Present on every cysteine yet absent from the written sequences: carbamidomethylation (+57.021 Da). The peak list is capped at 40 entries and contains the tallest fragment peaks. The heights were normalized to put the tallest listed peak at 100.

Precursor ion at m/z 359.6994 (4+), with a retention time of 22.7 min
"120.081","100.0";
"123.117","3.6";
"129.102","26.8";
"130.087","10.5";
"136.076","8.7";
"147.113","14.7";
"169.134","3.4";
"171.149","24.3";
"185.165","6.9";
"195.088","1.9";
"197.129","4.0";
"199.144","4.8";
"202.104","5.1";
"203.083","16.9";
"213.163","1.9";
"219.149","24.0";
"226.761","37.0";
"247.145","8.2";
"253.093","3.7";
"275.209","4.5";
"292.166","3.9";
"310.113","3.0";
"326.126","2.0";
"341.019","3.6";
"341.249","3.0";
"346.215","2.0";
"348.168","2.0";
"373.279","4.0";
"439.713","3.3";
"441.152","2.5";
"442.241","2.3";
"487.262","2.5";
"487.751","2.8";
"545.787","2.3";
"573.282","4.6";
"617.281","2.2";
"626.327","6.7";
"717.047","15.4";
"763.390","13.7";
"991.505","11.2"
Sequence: FVVVLDHGMYKK
Estimated confidence: 99%
Chemical formula: C68H106N16O16S
Calculated monoisotopic mass: 1434.7693 Da
Precursor error: -0.6 ppm
Matched intensity: 71%
Bond coverage: 8 of 11
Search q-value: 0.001
Cleavage: one end was not made by the enzyme
Order not fixed by the main ion series: F1-V2, G8-Y10
Marked peaks:
ion	m/z
imm. F	120.081
y1-H2O	129.102
y1-NH3	130.087
imm. Y	136.076
y1	147.113
int VV-CO	171.149
int HG	195.088
int VV	199.144
a2	219.149
b2	247.145
int DH	253.093
y2	275.209
int YK	292.166
int DHG	310.113
int HGM	326.126
b3	346.215
y7++	439.713
int DHGM	441.152
y8-NH3++	487.751
y9++	545.787
y5	626.327
y6	763.390
y8	991.505

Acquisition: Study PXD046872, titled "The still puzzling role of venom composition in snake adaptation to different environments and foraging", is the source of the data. Venoms from five sympatric pit viper species (Bothrocophias hyoprora, Bothrops taeniatus, Bothrops bilineatus smaragdinus, Bothrops brazili, Bothrops atrox) collected in the wild in the Amazon rainforest were compared. The aim was to see whether venom composition relates to arboreal versus terrestrial habitat or to species dispersal. Venom gland transcriptomes served as the database for shotgun proteomics of venoms pooled per species, each injected three times. Digestion was done with trypsin. Which instrument? Orbitrap Exploris 480.